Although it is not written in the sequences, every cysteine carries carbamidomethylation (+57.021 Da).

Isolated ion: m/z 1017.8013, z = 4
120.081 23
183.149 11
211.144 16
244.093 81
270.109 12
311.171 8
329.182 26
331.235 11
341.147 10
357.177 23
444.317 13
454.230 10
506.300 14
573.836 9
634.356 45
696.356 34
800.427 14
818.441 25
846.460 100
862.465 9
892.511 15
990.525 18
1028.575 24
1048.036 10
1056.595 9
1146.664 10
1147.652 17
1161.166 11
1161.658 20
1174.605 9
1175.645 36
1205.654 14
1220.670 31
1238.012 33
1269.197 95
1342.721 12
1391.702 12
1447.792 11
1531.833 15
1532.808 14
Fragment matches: y3 = 331.235 | y4 = 444.317 | y8 = 892.511 | y13 = 1391.702 | y13++ = 696.356 | y22++ = 1220.670 | y23++ = 1269.197 | y23+++ = 846.460 | y24++ = 1342.721 | y26++ = 1447.792 | y33+++ = 1205.654 | y34+++ = 1238.012 | b3 = 244.093 | b4 = 357.177 | b5 = 454.230 | b9 = 862.465 | b10 = 990.525 | b12 = 1174.605 | b15 = 1531.833 | b22-H2O++ = 1175.645 | a4 = 329.182 | internal LP-CO = 183.149 | internal LP = 211.144 | internal PPPTL = 506.300 | internal PPPTLQ = 634.356 | Imm-F = 120.081
Peptide: GDALPPPTLQPSPLFPPLEFRPVPLPSGEEGEYVLALK - 90%
Calculated mass: 4067.1660 Da
Cleavages seen: 13 of 37
Protein match: DNA-directed RNA polymerase III subunit RPC7-like (POLR3GL, Q9BT43)
Residues: 27-64
Order not fixed by the main ion series: G1-A3, P6-L9, P11-S12, P13-L14, P17-L25, P26-E30, G31-V34, A36-K38

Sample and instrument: The sample was sourced from Homo sapiens. Proteins were proteolysed with trypsin. MS/MS fragmentation: HCD.